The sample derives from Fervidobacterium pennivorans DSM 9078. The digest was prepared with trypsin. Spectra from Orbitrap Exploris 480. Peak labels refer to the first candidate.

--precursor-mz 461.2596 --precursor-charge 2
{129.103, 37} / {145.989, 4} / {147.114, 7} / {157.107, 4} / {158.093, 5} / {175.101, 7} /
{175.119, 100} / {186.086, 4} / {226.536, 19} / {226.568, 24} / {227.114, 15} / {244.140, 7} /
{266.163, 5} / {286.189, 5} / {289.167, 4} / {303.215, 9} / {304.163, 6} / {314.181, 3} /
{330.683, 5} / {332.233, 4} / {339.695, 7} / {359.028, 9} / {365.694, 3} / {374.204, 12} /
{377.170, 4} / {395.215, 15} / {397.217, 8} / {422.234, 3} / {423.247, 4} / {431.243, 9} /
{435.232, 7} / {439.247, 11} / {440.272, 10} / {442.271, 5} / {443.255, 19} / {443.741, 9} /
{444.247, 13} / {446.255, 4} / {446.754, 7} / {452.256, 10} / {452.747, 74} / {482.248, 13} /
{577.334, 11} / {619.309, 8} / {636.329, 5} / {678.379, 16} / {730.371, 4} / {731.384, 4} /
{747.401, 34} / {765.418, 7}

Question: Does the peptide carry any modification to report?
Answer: Negative.

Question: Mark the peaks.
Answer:
- 157.107: y1-H2O
- 158.093: y1-NH3
- 175.119: y1
- 227.114: b2-NH3
- 244.140: b2
- 266.163: HK internal
- 286.189: y2-NH3
- 289.167: y4^2+
- 303.215: y2
- 330.683: y5-H2O^2+
- 339.695: y5^2+
- 365.694: b6-NH3^2+
- 374.204: b6^2+
- 395.215: RTH internal
- 423.247: y3-NH3
- 440.272: y3
- 452.256: parent-H2O^2+
- 452.747: parent-NH3^2+
- 482.248: b4
- 577.334: y4
- 619.309: b5
- 678.379: y5
- 730.371: b6-NH3
- 747.401: b6

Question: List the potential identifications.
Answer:
1. SRTHHKR | 0.99

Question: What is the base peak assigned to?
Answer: What appears at m/z 175.119 is y1, namely the last residue (R), charge 1+.

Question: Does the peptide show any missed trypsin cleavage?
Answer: The enzyme failed to cut after R2 and K6, giving a count of 2.

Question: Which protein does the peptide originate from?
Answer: Large ribosomal subunit protein bL32 (rpmF, H9UCB4), residues 11 to 17.

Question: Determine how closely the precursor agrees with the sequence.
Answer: The calculated m/z comes out at 461.2599, for an error of -0.7 ppm.